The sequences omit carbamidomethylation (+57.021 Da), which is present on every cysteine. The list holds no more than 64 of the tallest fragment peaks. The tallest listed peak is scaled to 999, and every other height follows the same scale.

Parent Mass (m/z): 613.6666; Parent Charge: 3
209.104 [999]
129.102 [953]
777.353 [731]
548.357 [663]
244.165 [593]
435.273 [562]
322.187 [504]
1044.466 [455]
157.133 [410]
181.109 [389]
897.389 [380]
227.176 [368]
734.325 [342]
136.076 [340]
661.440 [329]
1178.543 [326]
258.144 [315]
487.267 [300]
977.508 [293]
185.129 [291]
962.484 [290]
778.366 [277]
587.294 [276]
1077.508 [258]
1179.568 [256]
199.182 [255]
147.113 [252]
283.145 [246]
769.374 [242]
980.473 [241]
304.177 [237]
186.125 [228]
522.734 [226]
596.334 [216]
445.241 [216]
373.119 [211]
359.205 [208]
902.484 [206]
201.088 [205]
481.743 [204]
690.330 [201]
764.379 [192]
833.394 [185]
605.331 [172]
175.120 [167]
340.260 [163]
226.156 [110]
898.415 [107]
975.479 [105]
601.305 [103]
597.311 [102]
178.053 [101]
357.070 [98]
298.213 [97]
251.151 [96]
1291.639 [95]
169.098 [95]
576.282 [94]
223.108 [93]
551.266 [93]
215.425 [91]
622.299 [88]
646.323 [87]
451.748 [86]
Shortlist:
1. HAIILLTDGKSNMGGSPK - confident, 99%
Modified residues: none; Chemical formula: C79H135N23O25S; Monoisotopic mass: 1837.9720 Da; Explained intensity: 58%; Bond coverage: 13 of 17; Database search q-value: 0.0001; Protein: Complement C2 (C2, P06681); Residues: 369-386; Species: Homo sapiens
Fragment matches:
y1: 147.113
y2: 244.165
y5: 445.241
y6: 576.282
y7: 690.330
y8: 777.353
y10: 962.484
y10++: 481.743
y11: 1077.508
y12: 1178.543
y13: 1291.639
y13++: 646.323
b2: 209.104
b3: 322.187
b4: 435.273
b5: 548.357
b6: 661.440
y1-H2O: 129.102
y2-H2O: 226.156
b3-H2O: 304.177
a2: 181.109
internal AI-CO: 157.133
internal AI: 185.129
internal GK: 186.125
internal II-CO: 199.182
internal II: 227.176
internal AII: 298.213
internal IIL: 340.260

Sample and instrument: Sample: Homo sapiens. Experimental condition: material: depleted plasma; time: baseline; treatment: none (pre-treatment); clinical group: axial spondyloarthritis, non-responder. Proteolysis: trypsin. Spectra from Q Exactive HF.